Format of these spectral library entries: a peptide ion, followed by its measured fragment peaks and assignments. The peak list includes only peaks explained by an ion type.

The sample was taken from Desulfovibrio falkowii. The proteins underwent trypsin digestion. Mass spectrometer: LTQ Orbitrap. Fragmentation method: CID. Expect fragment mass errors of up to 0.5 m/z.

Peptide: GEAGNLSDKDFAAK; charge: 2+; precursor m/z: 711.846
218.03 71 y2
436.15 193 y4
583.17 461 y11++
619.27 999 y12++
629.17 55 b7
662.35 191 y6-NH3
679.34 644 y6
683.69 318 y13++
702.59 390 prec-H2O++
744.41 189 b8
881.65 421 y8
987.37 595 b10
988.31 165 b10 isotope
994.51 247 y9
1205.75 498 b12
1276.39 386 b13
1277.24 93 b13 isotope
Posterior probability: 99%